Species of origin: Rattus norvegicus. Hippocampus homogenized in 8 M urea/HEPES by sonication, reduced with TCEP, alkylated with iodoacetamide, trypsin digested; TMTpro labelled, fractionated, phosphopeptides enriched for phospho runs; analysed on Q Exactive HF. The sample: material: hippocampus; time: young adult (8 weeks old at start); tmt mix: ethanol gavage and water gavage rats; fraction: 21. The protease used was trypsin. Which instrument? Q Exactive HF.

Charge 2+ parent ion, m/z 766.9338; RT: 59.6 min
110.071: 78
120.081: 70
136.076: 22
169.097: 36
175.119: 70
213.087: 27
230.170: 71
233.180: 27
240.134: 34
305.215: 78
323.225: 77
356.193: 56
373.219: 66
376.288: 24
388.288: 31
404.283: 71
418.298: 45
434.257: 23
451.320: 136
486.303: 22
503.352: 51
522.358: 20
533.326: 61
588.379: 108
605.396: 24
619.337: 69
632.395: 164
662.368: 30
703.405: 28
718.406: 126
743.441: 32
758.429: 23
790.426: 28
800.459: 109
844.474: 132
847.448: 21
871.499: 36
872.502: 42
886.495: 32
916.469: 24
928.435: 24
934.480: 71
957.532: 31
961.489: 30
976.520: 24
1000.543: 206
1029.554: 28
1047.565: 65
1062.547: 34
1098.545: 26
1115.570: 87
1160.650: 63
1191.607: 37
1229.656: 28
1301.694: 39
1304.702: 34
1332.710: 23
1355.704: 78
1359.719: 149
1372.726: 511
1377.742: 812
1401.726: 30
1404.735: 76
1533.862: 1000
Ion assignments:
mz,ion
175.119,y1
373.219,y3
486.303,y4
743.441,y7
871.499,y8
1000.543,y9
1115.570,y10
418.298,b1
533.326,b2
662.368,b3
790.426,b4
847.448,b5
934.480,b6
1047.565,b7
1160.650,b8
356.193,y3-NH3
1098.545,y10-NH3
916.469,b6-H2O
1029.554,b7-H2O
305.215,tag ion
What it could be:
#1 [+304.2071]-LDEQGSIIPTR 0.99
Formula: C60[13C]7H114N16[15N]2O22; Share of listed intensity explained: 19%; Protein: Anaphase-promoting complex subunit 4 (Anapc4, A0ABK0LM14); Taxon: Rattus norvegicus; Order taken from the database: P9-T10